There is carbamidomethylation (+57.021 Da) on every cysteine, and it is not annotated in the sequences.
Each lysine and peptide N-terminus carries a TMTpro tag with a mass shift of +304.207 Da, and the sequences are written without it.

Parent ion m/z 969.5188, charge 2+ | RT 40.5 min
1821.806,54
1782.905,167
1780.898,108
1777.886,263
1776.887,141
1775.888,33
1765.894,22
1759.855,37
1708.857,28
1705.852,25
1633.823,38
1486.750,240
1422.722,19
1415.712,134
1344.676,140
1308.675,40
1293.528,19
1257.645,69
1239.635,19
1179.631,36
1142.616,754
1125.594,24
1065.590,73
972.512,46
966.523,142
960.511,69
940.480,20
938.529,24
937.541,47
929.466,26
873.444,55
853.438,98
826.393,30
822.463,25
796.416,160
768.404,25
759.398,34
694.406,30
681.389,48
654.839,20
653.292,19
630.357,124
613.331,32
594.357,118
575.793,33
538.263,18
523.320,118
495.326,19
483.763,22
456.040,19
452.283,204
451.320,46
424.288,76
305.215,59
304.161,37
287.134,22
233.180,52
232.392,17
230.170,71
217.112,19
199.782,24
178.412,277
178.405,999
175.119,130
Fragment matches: 175.119 -> y1+, 287.134 -> y2-NH3+, 304.161 -> y2+, 305.215 -> tag ion, 424.288 -> a1+, 452.283 -> b1+, 495.326 -> a2+, 523.320 -> b2+, 594.357 -> b3+, 613.331 -> y5-NH3+, 630.357 -> y5+, 681.389 -> b4+, 759.398 -> y6+, 796.416 -> b5+, 853.438 -> b6+, 873.444 -> y7+, 938.529 -> a7+, 960.511 -> parent-H2O++, 966.523 -> b7+, 972.512 -> y8+, 1065.590 -> b8+, 1125.594 -> y10-NH3+, 1142.616 -> y10+, 1179.631 -> b9+, 1239.635 -> y11-H2O+, 1257.645 -> y11+, 1308.675 -> b10+, 1344.676 -> y12+, 1415.712 -> y13+, 1422.722 -> b11+, 1486.750 -> y14+
Putative IDs: {"FAASDGIVNENLVER": "99%"}
Calculated monoisotopic mass: 1937.0179 Da | Precursor error: +2.7 ppm | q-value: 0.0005 | Residues whose order the peaks leave open: L12-V13

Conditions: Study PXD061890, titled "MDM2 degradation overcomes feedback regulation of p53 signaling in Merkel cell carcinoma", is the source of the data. The sample was prepared from Homo sapiens. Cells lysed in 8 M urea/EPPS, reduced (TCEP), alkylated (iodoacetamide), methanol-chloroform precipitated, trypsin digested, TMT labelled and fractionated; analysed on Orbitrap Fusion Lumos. For digestion, trypsin was used. For these measurements the instrument was Orbitrap Fusion Lumos and fragmentation was done by HCD.